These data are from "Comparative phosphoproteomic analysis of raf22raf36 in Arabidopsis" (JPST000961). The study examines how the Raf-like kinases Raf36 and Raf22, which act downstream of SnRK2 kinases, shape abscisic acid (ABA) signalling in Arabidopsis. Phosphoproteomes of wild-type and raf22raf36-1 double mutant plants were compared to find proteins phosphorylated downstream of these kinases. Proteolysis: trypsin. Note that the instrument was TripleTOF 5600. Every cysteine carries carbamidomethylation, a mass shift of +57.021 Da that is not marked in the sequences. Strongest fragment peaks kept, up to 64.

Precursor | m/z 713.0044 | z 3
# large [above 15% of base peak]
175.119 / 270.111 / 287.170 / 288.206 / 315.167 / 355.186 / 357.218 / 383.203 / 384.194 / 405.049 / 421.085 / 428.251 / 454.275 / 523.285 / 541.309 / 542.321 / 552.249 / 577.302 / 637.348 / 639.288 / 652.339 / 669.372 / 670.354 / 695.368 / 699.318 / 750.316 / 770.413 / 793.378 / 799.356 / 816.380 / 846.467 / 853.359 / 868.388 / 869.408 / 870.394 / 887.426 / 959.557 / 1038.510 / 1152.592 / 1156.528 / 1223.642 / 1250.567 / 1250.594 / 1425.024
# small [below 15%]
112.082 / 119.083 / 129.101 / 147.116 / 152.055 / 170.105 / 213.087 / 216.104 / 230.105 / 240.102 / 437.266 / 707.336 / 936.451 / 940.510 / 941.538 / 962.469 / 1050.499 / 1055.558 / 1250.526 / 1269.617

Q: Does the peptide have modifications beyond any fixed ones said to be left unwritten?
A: Yes, list phosphorylation on S18.

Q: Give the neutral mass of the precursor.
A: Multiplying (m/z − 1.00728) by 3 gives a neutral mass of 2135.991 Da.

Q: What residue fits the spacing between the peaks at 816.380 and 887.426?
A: Peak-to-peak difference 71.046; matches alanine (A), residue mass 71.037.

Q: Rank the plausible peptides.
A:
* NGTQNTTVAPDGLTQSPS[Phospho]LR (confidence 99%)

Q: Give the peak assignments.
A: y1 +R 175.119; y2 +L 288.206; y4 +PS[Phospho] 552.249; y5 +S 639.288; y7 +TQ 868.388; y9 +GL 1038.510; y11 +PD 1250.567; b8 816.380; b9 +A 887.426; b12 +PDG 1156.528; b13 +L 1269.617; y3-H3PO4 357.218; y4-H3PO4 454.275; y5-H3PO4 541.309; y6-H3PO4 669.372; y6-NH3 750.316; y7-H3PO4 770.413; y9-H3PO4 940.510; y10-H3PO4 1055.558; y11-H3PO4 1152.592; y12-H3PO4 1223.642; b7-H2O 699.318; b8-NH3 799.356; b9-H2O 869.408; b9-NH3 870.394; prec-NH3+++ 707.336; int PD 213.087; int PDG 270.111

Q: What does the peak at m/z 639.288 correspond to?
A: The peak at m/z 639.288 is y5: the last 5 residues (SPSLR), charge 1+.